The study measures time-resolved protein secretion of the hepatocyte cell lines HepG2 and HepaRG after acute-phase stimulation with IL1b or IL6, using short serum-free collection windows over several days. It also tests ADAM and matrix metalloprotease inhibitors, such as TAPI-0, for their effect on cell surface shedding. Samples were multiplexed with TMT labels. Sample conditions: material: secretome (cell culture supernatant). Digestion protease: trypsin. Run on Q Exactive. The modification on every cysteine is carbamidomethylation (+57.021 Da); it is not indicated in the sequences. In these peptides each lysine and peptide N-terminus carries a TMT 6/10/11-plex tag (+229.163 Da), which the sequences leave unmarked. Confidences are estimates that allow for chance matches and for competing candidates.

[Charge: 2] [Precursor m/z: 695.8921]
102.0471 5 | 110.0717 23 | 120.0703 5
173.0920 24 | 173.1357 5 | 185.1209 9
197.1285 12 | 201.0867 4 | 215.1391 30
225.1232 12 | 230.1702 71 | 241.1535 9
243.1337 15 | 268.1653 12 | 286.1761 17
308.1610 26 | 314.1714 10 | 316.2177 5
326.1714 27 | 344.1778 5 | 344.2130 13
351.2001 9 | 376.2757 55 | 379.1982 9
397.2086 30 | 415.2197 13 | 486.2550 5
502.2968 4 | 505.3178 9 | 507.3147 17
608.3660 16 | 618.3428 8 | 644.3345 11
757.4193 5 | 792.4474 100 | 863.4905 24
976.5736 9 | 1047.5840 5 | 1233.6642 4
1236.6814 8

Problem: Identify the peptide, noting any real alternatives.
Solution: NWNIEEK
Confidence in the match: 0.99

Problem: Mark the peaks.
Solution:
mz,ion
230.1702,whole tag
316.2177,a_1+
344.2130,b_1+
376.2757,y_1+
502.2968,a_2+
505.3178,y_2+
644.3345,b_3+
757.4193,b_4+

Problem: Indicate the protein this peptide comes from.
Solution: Desmocollin-1 (DSC1, Q08554), residues 618 to 624.

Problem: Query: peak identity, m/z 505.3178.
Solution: Peak m/z 505.3178 -> y_2+: the last 2 residues (EK), charge 1+.

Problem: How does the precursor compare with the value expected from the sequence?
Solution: Theoretical m/z = 695.8902, thus error = +2.8 ppm.